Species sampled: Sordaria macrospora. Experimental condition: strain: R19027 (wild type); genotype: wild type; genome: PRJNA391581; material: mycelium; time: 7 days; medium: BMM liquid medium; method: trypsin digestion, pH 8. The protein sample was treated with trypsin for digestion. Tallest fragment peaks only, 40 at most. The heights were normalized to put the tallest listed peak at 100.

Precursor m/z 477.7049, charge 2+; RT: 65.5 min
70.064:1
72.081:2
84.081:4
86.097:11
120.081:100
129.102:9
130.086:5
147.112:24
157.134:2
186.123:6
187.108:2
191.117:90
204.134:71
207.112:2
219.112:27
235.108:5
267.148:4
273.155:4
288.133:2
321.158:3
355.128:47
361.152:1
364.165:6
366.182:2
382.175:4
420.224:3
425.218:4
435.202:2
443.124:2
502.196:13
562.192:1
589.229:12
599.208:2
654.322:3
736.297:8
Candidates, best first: {"AFFSFC[+47.9847]GK": 0.90}
Modified residues: trioxidation on C6
Formula: C44H59N9O13S
Calculated mass: 953.3953 Da
Precursor error: -0.1 ppm
Explained intensity: 91%
Bonds covered: 6 of 7
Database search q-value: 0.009
Taxon: Sordaria macrospora
Observed mass: 953.395 Da
Order not shown by the fragments: A1-F2
Annotation: K-NH3 immonium at 84.081 | F immonium at 120.081 | y1-H2O at 129.102 | y1-NH3 at 130.086 | y1 at 147.112 | y2-H2O at 186.123 | y2-NH3 at 187.108 | a2 at 191.117 | y2 at 204.134 | internal FS-CO at 207.112 | b2 at 219.112 | internal FS at 235.108 | y3 at 355.128 | internal FFS-H2O at 364.165 | b3 at 366.182 | internal FFS at 382.175 | b4-H2O at 435.202 | internal SFC[+47.9847]G at 443.124 | y4 at 502.196 | y5 at 589.229 | y6 at 736.297